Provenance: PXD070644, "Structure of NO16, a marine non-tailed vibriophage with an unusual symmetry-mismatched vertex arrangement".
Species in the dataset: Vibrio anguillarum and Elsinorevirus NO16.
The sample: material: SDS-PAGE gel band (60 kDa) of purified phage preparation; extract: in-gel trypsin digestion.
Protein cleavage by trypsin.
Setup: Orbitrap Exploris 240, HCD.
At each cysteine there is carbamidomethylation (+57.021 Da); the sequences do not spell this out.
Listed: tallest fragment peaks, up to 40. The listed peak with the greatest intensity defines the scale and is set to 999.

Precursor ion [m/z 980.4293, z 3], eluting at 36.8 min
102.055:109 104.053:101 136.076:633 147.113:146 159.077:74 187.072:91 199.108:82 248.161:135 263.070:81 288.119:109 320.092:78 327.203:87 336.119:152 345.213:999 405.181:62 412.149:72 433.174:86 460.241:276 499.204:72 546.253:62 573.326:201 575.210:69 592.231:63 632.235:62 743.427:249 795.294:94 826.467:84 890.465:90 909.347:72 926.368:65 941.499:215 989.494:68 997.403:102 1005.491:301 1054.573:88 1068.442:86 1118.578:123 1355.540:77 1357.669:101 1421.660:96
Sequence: AGEGNYGYNAATGEYGDMIDM(+15.99)GILDPTK (very high, 99%)
Modified residues: oxidation on M21
Elemental formula: C125H187N31O47S2
Error: +0.8 ppm
Explained intensity: 95%
Backbone bonds with an ion: 15 of 27
From protein: Chaperonin GroEL (groL, A0ABD4KMS5)
Precursor neutral mass: 2938.266 Da
Residues whose order the peaks leave open: A1-Y6, G7-N9, T12-E14, G16-M18, G22-I23
Fragment ions:
102.06 → immonium E
104.05 → immonium M
136.08 → immonium Y
147.11 → y1
159.08 → int(TG)
187.07 → int(GE)
199.11 → int(PT)
248.16 → y2
263.07 → int(DM(+15.99))
288.12 → int(TGE)
320.09 → int(DM(+15.99)G)
327.20 → y3-H2O
336.12 → int(YGD)
345.21 → y3
412.15 → b5-NH3
433.17 → int(IDM(+15.99)G)
460.24 → y4
573.33 → y5
575.21 → b6-NH3
592.23 → b6
632.24 → b7-NH3
743.43 → y7
795.29 → b8-NH3
826.47 → y8-CH4SO
890.47 → y8
909.35 → b9-NH3
926.37 → b9
941.50 → y9-CH4SO
997.40 → b10
1005.49 → y9
1054.57 → y10-CH4SO
1068.44 → b11
1118.58 → y10
1355.54 → b14
1357.67 → y13-CH4SO
1421.66 → y13